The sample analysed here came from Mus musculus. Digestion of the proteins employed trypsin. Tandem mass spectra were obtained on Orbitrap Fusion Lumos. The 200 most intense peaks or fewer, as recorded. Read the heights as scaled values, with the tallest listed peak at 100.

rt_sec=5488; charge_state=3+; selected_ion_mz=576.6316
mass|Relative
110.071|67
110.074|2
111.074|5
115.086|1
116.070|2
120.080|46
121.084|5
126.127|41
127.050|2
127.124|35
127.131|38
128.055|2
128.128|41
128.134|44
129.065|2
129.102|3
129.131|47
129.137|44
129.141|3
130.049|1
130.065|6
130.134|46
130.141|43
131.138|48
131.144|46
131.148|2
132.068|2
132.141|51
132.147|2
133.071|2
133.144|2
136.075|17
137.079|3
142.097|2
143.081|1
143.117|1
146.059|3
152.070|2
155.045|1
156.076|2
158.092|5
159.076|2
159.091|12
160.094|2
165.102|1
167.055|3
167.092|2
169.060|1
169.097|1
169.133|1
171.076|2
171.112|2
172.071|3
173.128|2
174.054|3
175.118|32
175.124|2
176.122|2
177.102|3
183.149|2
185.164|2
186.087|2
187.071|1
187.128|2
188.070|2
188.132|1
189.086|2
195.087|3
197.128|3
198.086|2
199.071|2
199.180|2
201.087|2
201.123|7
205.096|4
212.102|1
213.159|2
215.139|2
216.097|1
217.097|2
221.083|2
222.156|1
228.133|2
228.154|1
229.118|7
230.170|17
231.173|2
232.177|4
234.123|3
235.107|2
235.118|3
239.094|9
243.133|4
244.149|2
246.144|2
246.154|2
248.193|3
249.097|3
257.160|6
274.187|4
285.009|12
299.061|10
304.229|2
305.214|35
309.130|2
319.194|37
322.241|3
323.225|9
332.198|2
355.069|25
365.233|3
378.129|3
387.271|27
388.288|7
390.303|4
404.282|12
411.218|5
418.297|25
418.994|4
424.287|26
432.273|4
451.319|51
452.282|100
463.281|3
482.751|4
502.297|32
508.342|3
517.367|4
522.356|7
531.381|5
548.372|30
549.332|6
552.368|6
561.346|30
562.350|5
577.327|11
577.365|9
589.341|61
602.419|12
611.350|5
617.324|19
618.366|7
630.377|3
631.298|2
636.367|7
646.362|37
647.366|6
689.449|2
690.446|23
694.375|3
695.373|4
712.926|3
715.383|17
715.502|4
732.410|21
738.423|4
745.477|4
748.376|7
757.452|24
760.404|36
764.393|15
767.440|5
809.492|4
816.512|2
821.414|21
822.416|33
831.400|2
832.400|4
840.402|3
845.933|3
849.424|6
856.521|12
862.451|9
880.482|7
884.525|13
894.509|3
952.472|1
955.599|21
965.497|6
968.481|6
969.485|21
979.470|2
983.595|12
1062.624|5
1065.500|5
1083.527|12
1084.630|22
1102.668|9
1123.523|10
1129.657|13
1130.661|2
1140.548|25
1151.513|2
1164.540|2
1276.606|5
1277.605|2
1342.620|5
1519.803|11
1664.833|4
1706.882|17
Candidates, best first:
* (+304.21)-FHGNFGFDDLVR - high
Elemental formula: C74[13C]7H115N19[15N]2O21
Precursor mass error: -1.3 ppm
Share of listed intensity explained: 58%
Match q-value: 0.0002
Source protein: HCLS1-associated protein X-1 (Hax1, O35387)
Protein's organism: Mus musculus
Measured neutral mass: 1726.873 Da
Residues whose order the peaks leave open: none
Fragment matches: Imm-H 110.071, Imm-H+i 111.074, Imm-F 120.080, Imm-F+i 121.084, tag reporter 126.127, tag reporter 127.124, tag reporter 127.131, tag reporter 128.128, tag reporter 128.134, tag reporter 129.131, tag reporter 129.137, tag reporter 129.141, tag reporter 130.134, tag reporter 130.141, tag reporter 131.138, tag reporter 131.144, tag reporter 131.148, tag reporter 132.141, tag reporter 132.147, tag reporter 133.144, y1-NH3 158.092, int(HG-CO) 167.092, int(GN) 172.071, y1 175.118, y1+i 176.122, int(FG-CO) 177.102, int(LV-CO) 185.164, int(HG) 195.087, int(DL-CO) 201.123, int(FG) 205.096, int(LV) 213.159, int(DL) 229.118, y2-NH3 257.160, y2 274.187, tag ion 305.214, int(HGN) 309.130, int(FDD) 378.129, y3 387.271, a1 424.287, b1 452.282, b6(2+) 482.751, y4 502.297, a2 561.346, a2+i 562.350, b2 589.341, y5 617.324, a3 618.366, b3 646.362, b3+i 647.366, a4 732.410, b4 760.404, y6 764.393, y7 821.414, y8 968.481, y9-NH3 1065.500, y11 1276.606, y11+i 1277.605